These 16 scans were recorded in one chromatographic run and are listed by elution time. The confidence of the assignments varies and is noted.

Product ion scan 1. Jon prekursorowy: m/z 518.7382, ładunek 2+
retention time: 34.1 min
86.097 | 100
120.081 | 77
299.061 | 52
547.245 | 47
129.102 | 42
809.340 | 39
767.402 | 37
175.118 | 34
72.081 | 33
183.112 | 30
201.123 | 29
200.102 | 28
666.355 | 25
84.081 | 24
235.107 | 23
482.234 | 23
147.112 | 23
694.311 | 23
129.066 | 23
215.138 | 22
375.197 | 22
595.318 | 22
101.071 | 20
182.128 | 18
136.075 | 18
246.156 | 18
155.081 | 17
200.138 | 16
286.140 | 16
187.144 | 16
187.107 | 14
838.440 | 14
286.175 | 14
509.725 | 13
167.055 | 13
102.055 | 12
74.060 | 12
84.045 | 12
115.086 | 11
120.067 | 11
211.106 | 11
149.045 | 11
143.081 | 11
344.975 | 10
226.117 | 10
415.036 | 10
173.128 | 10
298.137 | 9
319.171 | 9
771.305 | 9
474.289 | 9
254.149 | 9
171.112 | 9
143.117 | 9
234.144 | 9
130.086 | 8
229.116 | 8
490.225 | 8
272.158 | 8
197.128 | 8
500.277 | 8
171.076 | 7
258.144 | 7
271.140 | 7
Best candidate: QVN[+0.9840]FGDEAR (confidence 0.95)
Peak annotations: {"175.118": "y1", "246.156": "y2", "375.197": "y3", "694.311": "y6", "809.340": "y7", "490.225": "b4", "547.245": "b5", "211.106": "b2-NH3", "101.071": "a1", "200.138": "a2", "509.725": "precursor-H2O(2+)", "72.081": "imm V", "84.045": "imm E-H2O", "102.055": "imm E", "120.081": "imm F"}

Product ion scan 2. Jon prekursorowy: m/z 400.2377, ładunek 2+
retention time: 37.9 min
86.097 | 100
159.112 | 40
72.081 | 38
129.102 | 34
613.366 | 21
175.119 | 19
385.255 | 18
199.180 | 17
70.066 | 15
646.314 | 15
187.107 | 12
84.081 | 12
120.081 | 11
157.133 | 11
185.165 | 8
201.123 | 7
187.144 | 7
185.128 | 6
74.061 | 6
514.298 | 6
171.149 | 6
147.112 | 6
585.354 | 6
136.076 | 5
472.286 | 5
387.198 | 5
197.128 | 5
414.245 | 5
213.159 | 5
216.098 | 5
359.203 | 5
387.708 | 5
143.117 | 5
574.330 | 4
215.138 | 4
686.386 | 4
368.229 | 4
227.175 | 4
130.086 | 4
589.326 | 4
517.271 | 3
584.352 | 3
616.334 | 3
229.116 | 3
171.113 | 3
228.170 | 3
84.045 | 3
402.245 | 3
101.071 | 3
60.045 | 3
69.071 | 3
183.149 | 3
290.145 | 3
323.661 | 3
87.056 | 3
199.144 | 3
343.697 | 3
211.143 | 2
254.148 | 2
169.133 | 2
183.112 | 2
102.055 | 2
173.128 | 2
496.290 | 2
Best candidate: ITVVPN[+0.9840]R (confidence 0.55)
Peak annotations: {"175.119": "y1", "290.145": "y2", "387.198": "y3", "686.386": "y6", "343.697": "y6(2+)", "215.138": "b2", "197.128": "b2-H2O", "187.144": "a2", "70.066": "imm P", "72.081": "imm V", "74.061": "imm T", "86.097": "imm L/I"}

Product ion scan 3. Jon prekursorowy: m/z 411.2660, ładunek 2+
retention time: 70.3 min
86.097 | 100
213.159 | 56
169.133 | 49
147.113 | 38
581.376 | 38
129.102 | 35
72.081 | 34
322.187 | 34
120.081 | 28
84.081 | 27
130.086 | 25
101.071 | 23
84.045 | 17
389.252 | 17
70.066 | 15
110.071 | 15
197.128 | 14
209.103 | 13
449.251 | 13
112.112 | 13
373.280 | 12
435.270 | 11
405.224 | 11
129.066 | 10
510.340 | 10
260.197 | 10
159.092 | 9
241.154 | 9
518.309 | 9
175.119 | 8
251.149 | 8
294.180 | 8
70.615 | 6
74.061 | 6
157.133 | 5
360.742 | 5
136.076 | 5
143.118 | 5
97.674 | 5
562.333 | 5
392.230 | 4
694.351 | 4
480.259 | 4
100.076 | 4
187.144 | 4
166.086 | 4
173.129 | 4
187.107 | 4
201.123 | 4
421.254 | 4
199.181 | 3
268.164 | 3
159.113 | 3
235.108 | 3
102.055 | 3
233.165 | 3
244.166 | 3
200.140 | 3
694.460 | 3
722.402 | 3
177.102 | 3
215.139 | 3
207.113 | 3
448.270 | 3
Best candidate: [+26.0157]-TLAHLLK (confidence 0.80)
Peak annotations: {"147.113": "y1", "260.197": "y2", "373.280": "y3", "510.340": "y4", "581.376": "y5", "694.460": "y6", "241.154": "b2", "449.251": "b4", "562.333": "b5", "129.102": "y1-H2O", "130.086": "y1-NH3", "294.180": "b3-H2O", "100.076": "a1", "213.159": "a2", "421.254": "a4", "209.103": "internal AH", "251.149": "internal HL", "322.187": "internal LAH", "435.270": "internal LAHL", "74.061": "imm T", "84.081": "imm K-NH3", "86.097": "imm L/I", "110.071": "imm H"}

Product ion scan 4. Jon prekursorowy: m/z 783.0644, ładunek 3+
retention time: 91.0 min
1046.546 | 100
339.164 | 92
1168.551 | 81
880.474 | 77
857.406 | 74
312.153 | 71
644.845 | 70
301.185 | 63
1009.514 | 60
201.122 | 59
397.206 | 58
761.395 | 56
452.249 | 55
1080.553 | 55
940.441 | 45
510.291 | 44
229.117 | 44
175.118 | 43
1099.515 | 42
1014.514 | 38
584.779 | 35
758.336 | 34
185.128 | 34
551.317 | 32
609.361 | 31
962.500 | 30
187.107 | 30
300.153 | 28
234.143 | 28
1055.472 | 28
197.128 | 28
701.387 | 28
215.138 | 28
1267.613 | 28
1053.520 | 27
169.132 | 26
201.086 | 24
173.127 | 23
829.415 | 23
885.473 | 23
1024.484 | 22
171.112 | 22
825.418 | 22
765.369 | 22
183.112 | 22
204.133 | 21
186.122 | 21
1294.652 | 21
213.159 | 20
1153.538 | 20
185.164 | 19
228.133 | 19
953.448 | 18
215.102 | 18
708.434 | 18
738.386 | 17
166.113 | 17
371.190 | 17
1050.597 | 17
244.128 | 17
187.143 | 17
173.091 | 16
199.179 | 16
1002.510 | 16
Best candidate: no confident match

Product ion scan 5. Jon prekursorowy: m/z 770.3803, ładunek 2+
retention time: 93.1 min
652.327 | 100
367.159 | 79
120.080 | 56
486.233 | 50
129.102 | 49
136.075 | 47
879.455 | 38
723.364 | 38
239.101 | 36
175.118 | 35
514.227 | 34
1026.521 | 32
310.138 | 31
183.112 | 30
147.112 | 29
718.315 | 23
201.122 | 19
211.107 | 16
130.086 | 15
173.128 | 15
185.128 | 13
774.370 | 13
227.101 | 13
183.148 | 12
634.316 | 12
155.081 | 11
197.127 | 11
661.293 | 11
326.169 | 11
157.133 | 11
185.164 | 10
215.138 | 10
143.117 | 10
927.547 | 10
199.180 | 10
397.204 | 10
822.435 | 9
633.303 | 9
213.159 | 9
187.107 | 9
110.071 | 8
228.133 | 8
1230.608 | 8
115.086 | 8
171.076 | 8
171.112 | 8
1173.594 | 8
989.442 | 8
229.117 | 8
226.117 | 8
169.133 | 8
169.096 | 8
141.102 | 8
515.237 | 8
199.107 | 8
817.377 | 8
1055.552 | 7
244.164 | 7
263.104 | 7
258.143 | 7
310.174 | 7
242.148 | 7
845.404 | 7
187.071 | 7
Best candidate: N[+0.9840]PPGFFRSFWQR (confidence 0.95)
Peak annotations: {"175.118": "y1", "879.455": "y6", "1026.521": "y7", "1173.594": "y8", "1230.608": "y9", "310.138": "b3", "367.159": "b4", "514.227": "b5", "661.293": "b6", "486.233": "a5", "633.303": "a6", "120.080": "imm F"}

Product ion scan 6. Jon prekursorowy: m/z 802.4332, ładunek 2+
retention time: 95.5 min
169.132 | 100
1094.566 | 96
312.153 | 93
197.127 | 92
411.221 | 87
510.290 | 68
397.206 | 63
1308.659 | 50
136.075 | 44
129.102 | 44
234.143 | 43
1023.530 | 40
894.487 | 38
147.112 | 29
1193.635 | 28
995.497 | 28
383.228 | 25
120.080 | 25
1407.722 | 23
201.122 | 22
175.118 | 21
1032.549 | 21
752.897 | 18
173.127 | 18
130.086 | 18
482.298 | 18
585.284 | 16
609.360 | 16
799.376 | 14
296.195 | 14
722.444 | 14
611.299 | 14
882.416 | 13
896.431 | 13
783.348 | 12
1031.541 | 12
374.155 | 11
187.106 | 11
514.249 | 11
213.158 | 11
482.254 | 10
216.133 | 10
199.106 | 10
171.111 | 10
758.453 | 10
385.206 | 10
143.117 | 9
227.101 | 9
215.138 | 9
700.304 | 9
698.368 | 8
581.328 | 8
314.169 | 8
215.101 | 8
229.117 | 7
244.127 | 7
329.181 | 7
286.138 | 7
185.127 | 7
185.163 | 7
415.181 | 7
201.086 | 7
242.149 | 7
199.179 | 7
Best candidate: unknown

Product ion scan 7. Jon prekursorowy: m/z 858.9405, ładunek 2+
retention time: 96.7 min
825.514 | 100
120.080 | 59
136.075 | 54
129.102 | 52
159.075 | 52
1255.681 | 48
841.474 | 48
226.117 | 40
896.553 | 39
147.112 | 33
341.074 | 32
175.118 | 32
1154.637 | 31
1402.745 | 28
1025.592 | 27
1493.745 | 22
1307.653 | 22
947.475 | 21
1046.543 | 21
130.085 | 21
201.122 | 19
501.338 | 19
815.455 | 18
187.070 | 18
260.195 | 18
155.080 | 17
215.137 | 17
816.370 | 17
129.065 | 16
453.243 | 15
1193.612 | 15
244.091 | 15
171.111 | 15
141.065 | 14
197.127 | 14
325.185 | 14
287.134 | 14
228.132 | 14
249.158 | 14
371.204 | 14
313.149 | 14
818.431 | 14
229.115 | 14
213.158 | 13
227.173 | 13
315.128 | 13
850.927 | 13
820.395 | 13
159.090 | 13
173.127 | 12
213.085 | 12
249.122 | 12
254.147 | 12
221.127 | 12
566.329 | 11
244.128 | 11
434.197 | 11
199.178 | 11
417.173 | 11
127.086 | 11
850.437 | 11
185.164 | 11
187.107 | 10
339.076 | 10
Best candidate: GAN[+0.9840]AFTEEAPQVQLLK (confidence 0.98)
Peak annotations: {"147.112": "y1", "260.195": "y2", "501.338": "y4", "825.514": "y7", "896.553": "y8", "1025.592": "y9", "1154.637": "y10", "1255.681": "y11", "1402.745": "y12", "129.065": "b2", "244.091": "b3", "315.128": "b4", "129.102": "y1-H2O", "130.085": "y1-NH3", "287.134": "a4", "325.185": "internal PQV", "453.243": "internal PQVQ", "566.329": "internal PQVQL", "120.080": "imm F"}

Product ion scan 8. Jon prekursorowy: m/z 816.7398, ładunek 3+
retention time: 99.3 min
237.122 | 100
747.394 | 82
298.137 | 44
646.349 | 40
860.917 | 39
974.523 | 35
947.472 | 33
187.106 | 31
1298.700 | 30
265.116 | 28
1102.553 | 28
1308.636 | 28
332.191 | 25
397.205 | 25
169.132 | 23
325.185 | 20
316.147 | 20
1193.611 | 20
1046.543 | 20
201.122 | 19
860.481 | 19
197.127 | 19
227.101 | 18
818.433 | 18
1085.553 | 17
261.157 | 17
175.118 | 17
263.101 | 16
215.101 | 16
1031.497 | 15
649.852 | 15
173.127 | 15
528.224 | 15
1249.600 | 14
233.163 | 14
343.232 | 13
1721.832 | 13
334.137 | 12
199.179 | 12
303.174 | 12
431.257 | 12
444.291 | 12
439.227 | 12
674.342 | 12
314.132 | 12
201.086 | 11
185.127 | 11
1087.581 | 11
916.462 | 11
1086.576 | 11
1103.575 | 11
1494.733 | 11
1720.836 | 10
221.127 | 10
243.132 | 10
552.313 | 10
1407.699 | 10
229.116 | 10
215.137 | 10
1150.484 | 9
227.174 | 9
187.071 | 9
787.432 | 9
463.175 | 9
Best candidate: DVTVEGSNEFAPVQNLTGSAVGQK picked at isotope +1 (confidence 0.55) or DVTVEGSN[+0.9840]EFAPVQNLTGSAVGQK (confidence 0.35)
The extra dalton could be deamidation or an isotope peak.
Peak annotations under the best match: {"332.191": "y3", "431.257": "y4", "646.349": "y7", "747.394": "y8", "860.481": "y9", "974.523": "y10", "1298.700": "y13", "649.852": "y13(2+)", "215.101": "b2", "316.147": "b3", "1085.553": "y11-NH3", "298.137": "b3-H2O", "397.205": "b4-H2O", "187.106": "a2", "325.185": "internal PVQ", "439.227": "internal PVQN", "552.313": "internal PVQNL"}

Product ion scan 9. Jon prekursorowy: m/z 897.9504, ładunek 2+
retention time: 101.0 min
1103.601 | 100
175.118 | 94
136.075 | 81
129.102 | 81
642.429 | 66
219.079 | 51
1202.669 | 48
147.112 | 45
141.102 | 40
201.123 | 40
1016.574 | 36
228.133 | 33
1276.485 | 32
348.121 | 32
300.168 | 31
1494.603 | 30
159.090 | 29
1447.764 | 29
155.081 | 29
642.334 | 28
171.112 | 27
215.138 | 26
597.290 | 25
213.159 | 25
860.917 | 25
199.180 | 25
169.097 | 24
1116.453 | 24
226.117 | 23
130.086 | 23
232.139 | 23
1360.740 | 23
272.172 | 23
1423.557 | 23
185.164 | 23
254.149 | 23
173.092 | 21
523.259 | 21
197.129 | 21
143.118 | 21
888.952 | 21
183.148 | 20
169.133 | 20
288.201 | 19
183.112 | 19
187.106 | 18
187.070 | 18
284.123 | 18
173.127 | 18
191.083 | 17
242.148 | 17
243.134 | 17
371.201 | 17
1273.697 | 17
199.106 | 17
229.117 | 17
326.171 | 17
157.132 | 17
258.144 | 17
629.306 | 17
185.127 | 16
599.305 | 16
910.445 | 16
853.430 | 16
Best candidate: M[+15.9949]AESSAVSGTTN[+0.9840]LGALLR (confidence 0.98)
Peak annotations: {"175.118": "y1", "288.201": "y2", "642.429": "y6", "1016.574": "y10", "1103.601": "y11", "1202.669": "y12", "1273.697": "y13", "1360.740": "y14", "1447.764": "y15", "219.079": "b2", "348.121": "b3", "155.081": "b2-CH4SO", "284.123": "b3-CH4SO", "191.083": "a2", "242.148": "internal LGA", "258.144": "internal SAV"}

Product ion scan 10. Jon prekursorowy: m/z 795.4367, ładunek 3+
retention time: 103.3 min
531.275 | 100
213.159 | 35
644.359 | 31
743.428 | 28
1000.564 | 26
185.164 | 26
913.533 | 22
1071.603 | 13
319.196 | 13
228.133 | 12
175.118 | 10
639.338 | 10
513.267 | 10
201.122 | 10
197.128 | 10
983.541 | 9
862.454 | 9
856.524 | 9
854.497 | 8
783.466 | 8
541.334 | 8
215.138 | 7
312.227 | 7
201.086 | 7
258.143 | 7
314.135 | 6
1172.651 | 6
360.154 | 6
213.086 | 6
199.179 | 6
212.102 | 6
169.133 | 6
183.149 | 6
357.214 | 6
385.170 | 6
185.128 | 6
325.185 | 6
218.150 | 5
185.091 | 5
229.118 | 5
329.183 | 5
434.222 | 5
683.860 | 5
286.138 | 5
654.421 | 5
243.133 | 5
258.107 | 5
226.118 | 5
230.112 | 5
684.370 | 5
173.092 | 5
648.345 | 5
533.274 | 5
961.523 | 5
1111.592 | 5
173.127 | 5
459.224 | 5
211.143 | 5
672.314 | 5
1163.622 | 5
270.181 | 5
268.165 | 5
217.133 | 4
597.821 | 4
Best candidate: IVVQTVE[+14.0157]AEQTTASGLVIPDTAK (confidence 0.80)
Peak annotations: {"218.150": "y2", "319.196": "y3", "434.222": "y4", "531.275": "y5", "644.359": "y6", "743.428": "y7", "913.533": "y9", "1000.564": "y10", "1071.603": "y11", "1172.651": "y12", "213.159": "b2", "312.227": "b3", "541.334": "b5", "783.466": "b7", "854.497": "b8", "983.541": "b9", "1111.592": "b10", "201.122": "y2-NH3", "513.267": "y5-H2O", "185.164": "a2", "173.092": "internal TA", "183.149": "internal IP-CO", "185.091": "internal PD-CO", "201.086": "internal AE", "211.143": "internal IP", "212.102": "internal QT-H2O", "213.086": "internal PD", "215.138": "internal VE[+14.0157]-CO", "228.133": "internal VQ", "230.112": "internal QT", "243.133": "internal VE[+14.0157]", "258.107": "internal EQ", "258.143": "internal SGL", "270.181": "internal GLV", "314.135": "internal PDT", "329.183": "internal VQT", "357.214": "internal SGLV", "385.170": "internal PDTA"}

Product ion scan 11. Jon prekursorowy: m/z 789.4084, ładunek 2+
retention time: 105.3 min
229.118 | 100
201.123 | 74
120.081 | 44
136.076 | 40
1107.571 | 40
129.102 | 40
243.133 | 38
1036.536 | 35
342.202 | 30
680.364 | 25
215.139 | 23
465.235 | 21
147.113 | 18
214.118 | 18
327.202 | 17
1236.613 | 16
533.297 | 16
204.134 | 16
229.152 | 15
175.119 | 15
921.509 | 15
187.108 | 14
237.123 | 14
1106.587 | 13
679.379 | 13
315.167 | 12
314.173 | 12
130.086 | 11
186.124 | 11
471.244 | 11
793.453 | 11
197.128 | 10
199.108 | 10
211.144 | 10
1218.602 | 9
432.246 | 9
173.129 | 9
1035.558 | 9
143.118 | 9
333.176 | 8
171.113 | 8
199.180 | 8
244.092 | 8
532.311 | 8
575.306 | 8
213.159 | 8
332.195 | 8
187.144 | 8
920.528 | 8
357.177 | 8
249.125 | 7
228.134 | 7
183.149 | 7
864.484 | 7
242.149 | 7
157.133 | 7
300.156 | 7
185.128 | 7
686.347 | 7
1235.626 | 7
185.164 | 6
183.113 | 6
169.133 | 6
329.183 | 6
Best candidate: DLLEAN[+0.9840]GAIFTVQ[+0.9840]GK (confidence 0.99)
Peak annotations: {"147.113": "y1", "204.134": "y2", "333.176": "y3", "432.246": "y4", "533.297": "y5", "680.364": "y6", "793.453": "y7", "864.484": "y8", "921.509": "y9", "1036.536": "y10", "1107.571": "y11", "1236.613": "y12", "229.118": "b2", "342.202": "b3", "471.244": "b4", "129.102": "y1-H2O", "130.086": "y1-NH3", "186.124": "y2-H2O", "187.108": "y2-NH3", "315.167": "y3-H2O", "1218.602": "y12-H2O", "201.123": "a2", "157.133": "internal AI-CO", "185.128": "internal AI", "215.139": "internal LE-CO", "242.149": "internal GAI", "243.133": "internal LE", "244.092": "internal AN[+0.9840]G", "249.125": "internal FT", "314.173": "internal LEA", "332.195": "internal AIF", "357.177": "internal N[+0.9840]GAI", "120.081": "imm F"}

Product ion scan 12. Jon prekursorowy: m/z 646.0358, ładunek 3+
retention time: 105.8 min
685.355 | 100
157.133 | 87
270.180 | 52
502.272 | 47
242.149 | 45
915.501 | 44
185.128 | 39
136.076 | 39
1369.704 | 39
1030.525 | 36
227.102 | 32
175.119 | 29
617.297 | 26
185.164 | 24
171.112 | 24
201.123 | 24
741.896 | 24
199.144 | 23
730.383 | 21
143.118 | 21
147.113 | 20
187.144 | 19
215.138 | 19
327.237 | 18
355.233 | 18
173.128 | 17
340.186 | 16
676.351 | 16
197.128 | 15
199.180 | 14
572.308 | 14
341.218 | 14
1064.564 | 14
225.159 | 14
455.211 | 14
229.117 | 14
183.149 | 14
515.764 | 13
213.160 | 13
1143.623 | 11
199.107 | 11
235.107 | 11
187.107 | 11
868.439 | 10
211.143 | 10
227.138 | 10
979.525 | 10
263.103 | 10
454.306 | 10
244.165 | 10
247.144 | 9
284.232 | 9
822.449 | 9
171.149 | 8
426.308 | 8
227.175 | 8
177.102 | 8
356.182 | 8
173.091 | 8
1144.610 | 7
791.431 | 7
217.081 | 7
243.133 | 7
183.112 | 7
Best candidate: VLGAILFEVTLDGKFQ[+0.9840]GK (confidence 0.25)
Peak annotations: {"147.113": "y1", "1369.704": "y12", "685.355": "y12(2+)", "741.896": "y13(2+)", "213.160": "b2", "270.180": "b3", "341.218": "b4", "454.306": "b5", "187.107": "y2-NH3", "676.351": "y12-H2O(2+)", "185.164": "a2", "426.308": "a5", "242.149": "internal LGA", "355.233": "internal LGAI"}

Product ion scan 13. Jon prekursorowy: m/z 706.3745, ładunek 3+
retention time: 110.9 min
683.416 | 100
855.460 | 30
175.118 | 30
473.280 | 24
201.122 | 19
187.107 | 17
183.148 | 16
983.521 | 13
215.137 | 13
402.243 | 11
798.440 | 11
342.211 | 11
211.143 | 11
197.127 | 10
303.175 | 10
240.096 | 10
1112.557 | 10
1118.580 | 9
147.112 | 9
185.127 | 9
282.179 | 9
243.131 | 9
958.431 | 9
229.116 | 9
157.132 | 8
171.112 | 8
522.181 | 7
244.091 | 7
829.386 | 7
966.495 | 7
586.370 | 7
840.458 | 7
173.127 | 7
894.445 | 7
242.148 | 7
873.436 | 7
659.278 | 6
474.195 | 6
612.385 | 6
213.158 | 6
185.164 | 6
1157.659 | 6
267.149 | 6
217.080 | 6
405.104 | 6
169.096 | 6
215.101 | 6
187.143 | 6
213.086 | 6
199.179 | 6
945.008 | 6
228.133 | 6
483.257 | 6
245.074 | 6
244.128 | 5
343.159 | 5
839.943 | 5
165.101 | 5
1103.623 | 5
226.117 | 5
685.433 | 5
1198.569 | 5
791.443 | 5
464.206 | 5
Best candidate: VSGTFASLAGLEQGDPLAVQR picked at isotope +1 (confidence 0.99)
Peak annotations: {"175.118": "y1", "303.175": "y2", "402.243": "y3", "473.280": "y4", "683.416": "y6", "342.211": "y6(2+)", "798.440": "y7", "855.460": "y8", "983.521": "y9", "1112.557": "y10", "187.107": "b2", "244.128": "b3", "966.495": "y9-NH3", "483.257": "y9-H2O(2+)", "169.096": "b2-H2O", "226.117": "b3-H2O", "873.436": "b10-H2O", "157.132": "internal LA-CO", "171.112": "internal GL", "173.127": "internal SL-CO", "183.148": "internal PL-CO", "185.127": "internal LA", "201.122": "internal SL", "211.143": "internal PL", "213.086": "internal DP", "215.137": "internal LE-CO", "228.133": "internal VQ", "242.148": "internal LAG", "243.131": "internal LE", "282.179": "internal PLA"}

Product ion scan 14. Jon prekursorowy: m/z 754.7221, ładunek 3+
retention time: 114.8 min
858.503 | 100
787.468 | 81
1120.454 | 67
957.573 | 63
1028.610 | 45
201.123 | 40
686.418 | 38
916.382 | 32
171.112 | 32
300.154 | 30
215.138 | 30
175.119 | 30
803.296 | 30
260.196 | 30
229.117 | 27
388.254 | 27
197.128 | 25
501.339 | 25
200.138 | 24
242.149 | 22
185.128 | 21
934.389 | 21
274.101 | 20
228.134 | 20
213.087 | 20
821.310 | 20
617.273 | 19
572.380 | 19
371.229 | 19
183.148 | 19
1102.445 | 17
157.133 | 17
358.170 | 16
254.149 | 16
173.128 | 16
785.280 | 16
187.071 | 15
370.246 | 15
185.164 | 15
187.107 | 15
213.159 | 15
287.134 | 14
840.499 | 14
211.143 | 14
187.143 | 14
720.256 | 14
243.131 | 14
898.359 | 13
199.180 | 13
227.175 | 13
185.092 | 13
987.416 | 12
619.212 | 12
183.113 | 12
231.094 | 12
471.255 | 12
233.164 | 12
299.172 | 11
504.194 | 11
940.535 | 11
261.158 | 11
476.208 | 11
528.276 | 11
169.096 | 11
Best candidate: SGETEDTTIADIAVATNALQIK picked at isotope +1 (confidence 0.99)
Peak annotations: {"260.196": "y2", "388.254": "y3", "501.339": "y4", "572.380": "y5", "686.418": "y6", "787.468": "y7", "858.503": "y8", "957.573": "y9", "1028.610": "y10", "274.101": "b3", "504.194": "b5", "619.212": "b6", "720.256": "b7", "821.310": "b8", "934.389": "b9", "1120.454": "b11", "370.246": "y3-H2O", "371.229": "y3-NH3", "840.499": "y8-H2O", "940.535": "y9-NH3", "803.296": "b8-H2O", "916.382": "b9-H2O", "987.416": "b10-H2O", "1102.445": "b11-H2O", "157.133": "internal IA-CO", "171.112": "internal AV", "185.128": "internal IA", "187.071": "internal GE", "187.143": "internal TI-CO", "197.128": "internal TI-H2O", "201.123": "internal DI-CO", "215.138": "internal TI", "229.117": "internal DI", "242.149": "internal LQ", "287.134": "internal ATN", "299.172": "internal NAL", "300.154": "internal IAD", "358.170": "internal ATNA"}

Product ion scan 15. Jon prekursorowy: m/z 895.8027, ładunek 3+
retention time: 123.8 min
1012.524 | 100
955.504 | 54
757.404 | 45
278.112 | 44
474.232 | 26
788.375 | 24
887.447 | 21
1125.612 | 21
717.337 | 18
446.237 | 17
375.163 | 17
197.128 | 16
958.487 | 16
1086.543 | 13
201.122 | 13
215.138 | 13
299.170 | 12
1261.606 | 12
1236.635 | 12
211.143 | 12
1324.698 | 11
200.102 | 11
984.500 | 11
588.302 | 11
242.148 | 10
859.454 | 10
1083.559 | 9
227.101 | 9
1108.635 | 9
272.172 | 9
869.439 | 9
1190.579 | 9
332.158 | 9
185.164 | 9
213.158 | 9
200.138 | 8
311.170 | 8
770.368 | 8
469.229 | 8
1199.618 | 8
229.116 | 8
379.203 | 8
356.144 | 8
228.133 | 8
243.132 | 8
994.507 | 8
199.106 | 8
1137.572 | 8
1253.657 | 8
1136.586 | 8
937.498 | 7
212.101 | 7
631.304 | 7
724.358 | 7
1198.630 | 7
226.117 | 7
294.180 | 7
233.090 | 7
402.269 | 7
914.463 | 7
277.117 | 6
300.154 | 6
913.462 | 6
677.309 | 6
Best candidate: YNPVPLTFEEAVAQLGPTPEEIAAK picked at isotope +1 (confidence 0.99)
Peak annotations: {"402.269": "y4", "757.404": "y7", "379.203": "y7(2+)", "955.504": "y9", "1012.524": "y10", "1125.612": "y11", "1253.657": "y12", "1324.698": "y13", "278.112": "b2", "375.163": "b3", "474.232": "b4", "1190.579": "b10", "1261.606": "b11", "200.138": "y2-H2O", "201.122": "y2-NH3", "937.498": "y9-H2O", "994.507": "y10-H2O", "1236.635": "y12-NH3", "914.463": "b8-H2O", "446.237": "a4", "197.128": "internal PV", "199.106": "internal PT", "200.102": "internal AQ", "211.143": "internal PL", "212.101": "internal NP", "215.138": "internal LT", "227.101": "internal PE", "242.148": "internal QL", "243.132": "internal EI", "277.117": "internal FE", "294.180": "internal PVP", "299.170": "internal VAQ", "300.154": "internal EAV", "311.170": "internal NPV", "356.144": "internal PEE", "469.229": "internal PEEI", "588.302": "internal PLTFE", "717.337": "internal PLTFEE"}

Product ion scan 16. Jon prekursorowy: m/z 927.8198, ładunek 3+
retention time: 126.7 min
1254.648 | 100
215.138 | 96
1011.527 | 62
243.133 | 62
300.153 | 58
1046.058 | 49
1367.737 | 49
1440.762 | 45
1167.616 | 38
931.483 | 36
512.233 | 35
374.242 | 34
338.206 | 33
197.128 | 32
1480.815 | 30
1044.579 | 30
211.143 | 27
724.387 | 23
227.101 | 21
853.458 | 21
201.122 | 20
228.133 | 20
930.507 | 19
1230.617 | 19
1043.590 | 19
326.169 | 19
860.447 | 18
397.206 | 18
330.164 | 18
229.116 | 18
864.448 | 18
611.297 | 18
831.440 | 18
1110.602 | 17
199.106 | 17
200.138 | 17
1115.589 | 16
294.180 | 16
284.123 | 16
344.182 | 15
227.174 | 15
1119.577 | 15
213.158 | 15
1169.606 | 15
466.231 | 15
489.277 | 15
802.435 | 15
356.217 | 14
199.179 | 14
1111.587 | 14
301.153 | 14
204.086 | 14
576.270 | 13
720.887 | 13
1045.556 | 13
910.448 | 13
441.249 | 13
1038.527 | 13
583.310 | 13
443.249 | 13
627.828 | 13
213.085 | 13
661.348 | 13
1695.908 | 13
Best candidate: EILADFPEGLDVLISGVGTGGHLSGVAR picked at isotope +2 (confidence 0.90)
Peak annotations: {"489.277": "y5", "853.458": "y9", "1011.527": "y11", "1110.602": "y12", "1167.616": "y13", "1254.648": "y14", "627.828": "y14(2+)", "1367.737": "y15", "1480.815": "y16", "1046.058": "y22(2+)", "243.133": "b2", "356.217": "b3", "338.206": "b3-H2O", "215.138": "a2", "228.133": "internal GVA", "284.123": "internal PEG", "300.153": "internal LAD", "397.206": "internal PEGL", "512.233": "internal PEGLD", "611.297": "internal PEGLDV"}

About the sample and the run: The protease used was trypsin. Precursors were fragmented using HCD; instrument: Q Exactive Plus.